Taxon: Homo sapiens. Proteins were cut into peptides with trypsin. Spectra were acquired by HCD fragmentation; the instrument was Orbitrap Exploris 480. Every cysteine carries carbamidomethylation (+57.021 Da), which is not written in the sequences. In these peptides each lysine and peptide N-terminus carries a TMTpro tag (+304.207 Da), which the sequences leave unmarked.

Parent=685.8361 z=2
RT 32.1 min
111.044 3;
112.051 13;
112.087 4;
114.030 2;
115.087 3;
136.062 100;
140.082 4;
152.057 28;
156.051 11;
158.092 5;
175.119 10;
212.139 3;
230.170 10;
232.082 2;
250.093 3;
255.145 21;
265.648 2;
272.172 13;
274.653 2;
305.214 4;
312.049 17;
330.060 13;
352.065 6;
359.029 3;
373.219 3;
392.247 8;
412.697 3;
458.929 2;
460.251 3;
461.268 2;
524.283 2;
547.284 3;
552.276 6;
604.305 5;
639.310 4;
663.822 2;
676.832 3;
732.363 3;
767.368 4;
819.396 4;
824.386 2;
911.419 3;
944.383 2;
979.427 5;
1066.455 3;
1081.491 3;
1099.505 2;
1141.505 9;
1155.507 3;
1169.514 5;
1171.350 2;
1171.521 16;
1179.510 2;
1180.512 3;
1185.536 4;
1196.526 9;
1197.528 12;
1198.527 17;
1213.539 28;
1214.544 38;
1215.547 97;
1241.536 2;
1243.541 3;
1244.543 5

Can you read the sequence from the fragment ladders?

Charge 2+ and m/z 685.8361 put the neutral mass of the precursor at 1369.658 Da.

y ladder as read from the C-terminus, with water plus a proton (19.018) as the base:
y1 175.119: +156.101 = R
y2 272.172: +97.053 = P
y3 373.219: +101.047 = T
y4 460.251: +87.032 = S
y5 547.284: +87.033 = S
y6 604.305: +57.021 = G
y7 732.363: +128.058 = Q
y8 819.396: +87.033 = S
y9 979.427: +160.031 = C(+57.02)
Gap between the last y ion and the whole peptide (MH+): 391.24 = S with the terminal +304.21

The b series goes from the N-terminus, and its starting value is a proton (1.007):
b1 392.247: +391.240 = S with the terminal +304.21
b2 552.276: +160.029 = C(+57.02)
b3 639.310: +87.034 = S
b4 767.368: +128.058 = Q
b5 824.386: +57.018 = G
b6 911.419: +87.033 = S
b8 1099.505: +188.086 = a gap (could be S + T, in either order)
Between the last b ion and the whole peptide (MH+ - H2O): 253.15 = a gap (could be P + R, in either order)

The matched peptide reads SCSQGSSTPR and has a calculated mass of 1369.658 Da.

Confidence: 99%
Annotated peaks:
175.119: y1
272.172: y2
373.219: y3
460.251: y4
547.284: y5
604.305: y6
732.363: y7
819.396: y8
979.427: y9
392.247: b1
552.276: b2
639.310: b3
767.368: b4
824.386: b5
911.419: b6
1099.505: b8
158.092: y1-NH3
255.145: y2-NH3
1081.491: b8-H2O
524.283: a2
676.832: parent-H2O(2+)
112.087: immonium R-NH3
305.214: intact tag